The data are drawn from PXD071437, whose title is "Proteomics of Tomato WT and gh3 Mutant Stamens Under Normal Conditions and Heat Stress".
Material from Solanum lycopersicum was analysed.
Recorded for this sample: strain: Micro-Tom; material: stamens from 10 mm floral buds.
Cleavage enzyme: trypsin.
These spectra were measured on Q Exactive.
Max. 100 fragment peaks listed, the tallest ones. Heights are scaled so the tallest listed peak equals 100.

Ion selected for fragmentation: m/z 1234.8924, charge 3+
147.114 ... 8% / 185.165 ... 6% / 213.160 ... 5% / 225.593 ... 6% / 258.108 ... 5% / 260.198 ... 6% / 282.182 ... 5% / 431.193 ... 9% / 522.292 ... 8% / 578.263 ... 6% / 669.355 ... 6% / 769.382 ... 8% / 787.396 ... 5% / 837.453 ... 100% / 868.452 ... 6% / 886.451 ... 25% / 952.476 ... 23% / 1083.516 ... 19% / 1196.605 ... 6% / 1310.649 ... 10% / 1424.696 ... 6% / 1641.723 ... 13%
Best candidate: LVSLSEQELVDC(cam)DTTENQGC(cam)NGGLMDPAFDFIK
Assignment confidence: probable
Other contenders: n/a
Modifications: carbamidomethylation on C12 and carbamidomethylation on C20 | Precursor error: +0.5 ppm | Intensity explained: 93% | Bonds covered: 13 of 32 | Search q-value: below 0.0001 | From protein: KDEL-tailed cysteine endopeptidase CysEP (CysEP, A0A3Q7FR67) | Protein's organism: Solanum lycopersicum | Precursor neutral mass: 3701.655 Da | Residues whose order the peaks leave open: L1-V2, S3-E8, L9-Q18, G19-C20, P27-A28, D30-F31
Annotation: 147.114 -> y1 +K, 260.198 -> y2 +I, 522.292 -> y4 +DF, 669.355 -> y5 +F, 837.453 -> y7 +PA, 952.476 -> y8 +D, 1083.516 -> y9 +M, 1196.605 -> y10 +L, 1310.649 -> y12 +GG, 1424.696 -> y13 +N, 1641.723 -> y15 +GC(cam), 213.160 -> b2 +LV, 886.451 -> b8, 282.182 -> b3-H2O, 868.452 -> b8-H2O, 185.165 -> a2, 258.108 -> EQ internal, 431.193 -> DPAF internal, 578.263 -> PAFDF internal